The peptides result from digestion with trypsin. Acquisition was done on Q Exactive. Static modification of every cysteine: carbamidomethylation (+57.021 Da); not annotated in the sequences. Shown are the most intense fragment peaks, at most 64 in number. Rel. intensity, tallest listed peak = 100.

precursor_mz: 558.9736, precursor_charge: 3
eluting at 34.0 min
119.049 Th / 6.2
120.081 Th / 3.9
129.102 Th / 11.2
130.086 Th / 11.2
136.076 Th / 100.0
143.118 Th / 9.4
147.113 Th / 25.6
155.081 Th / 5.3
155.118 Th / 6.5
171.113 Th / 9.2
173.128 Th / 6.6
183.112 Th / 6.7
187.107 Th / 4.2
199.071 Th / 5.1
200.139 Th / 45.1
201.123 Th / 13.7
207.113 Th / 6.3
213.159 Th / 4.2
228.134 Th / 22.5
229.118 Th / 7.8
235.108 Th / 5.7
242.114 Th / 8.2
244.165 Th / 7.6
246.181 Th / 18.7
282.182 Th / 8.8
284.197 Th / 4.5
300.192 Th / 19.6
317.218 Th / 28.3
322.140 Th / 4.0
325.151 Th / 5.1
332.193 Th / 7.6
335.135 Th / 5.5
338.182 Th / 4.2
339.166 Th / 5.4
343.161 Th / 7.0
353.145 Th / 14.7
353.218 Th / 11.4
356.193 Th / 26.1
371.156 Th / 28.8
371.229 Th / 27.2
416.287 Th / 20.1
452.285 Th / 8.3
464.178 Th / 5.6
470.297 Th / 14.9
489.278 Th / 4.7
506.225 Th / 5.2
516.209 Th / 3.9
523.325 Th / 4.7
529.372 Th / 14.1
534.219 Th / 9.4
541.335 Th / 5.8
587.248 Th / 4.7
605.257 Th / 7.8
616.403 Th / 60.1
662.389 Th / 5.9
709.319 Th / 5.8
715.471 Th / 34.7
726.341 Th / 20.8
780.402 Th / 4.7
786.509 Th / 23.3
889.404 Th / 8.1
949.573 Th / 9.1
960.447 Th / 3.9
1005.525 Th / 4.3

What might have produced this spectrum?
NLQPGSEYAVSLVAVK
Match confidence: near certain, 99%

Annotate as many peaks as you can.
147.11 (y1+) | 246.18 (y2+) | 317.22 (y3+) | 416.29 (y4+) | 529.37 (y5+) | 616.40 (y6+) | 715.47 (y7+) | 786.51 (y8+) | 949.57 (y9+) | 228.13 (b2+) | 356.19 (b3+) | 726.34 (b7+) | 889.40 (b8+) | 960.45 (b9+) | 129.10 (y1-H2O+) | 130.09 (y1-NH3+) | 300.19 (y3-NH3+) | 338.18 (b3-H2O+) | 339.17 (b3-NH3+) | 709.32 (b7-NH3+) | 200.14 (a2+) | 143.12 (internal AV-CO) | 155.08 (internal PG) | 171.11 (internal AV) | 173.13 (internal SL-CO) | 183.11 (internal SL-H2O) | 187.11 (internal VS) | 201.12 (internal SL) | 207.11 (internal YA-CO) | 213.16 (internal LV) | 235.11 (internal YA) | 242.11 (internal PGS) | 284.20 (internal LVA) | 371.16 (internal PGSE) | 371.23 (internal AVSL) | 534.22 (internal PGSEY) | 605.26 (internal PGSEYA) | 136.08 (imm. Y)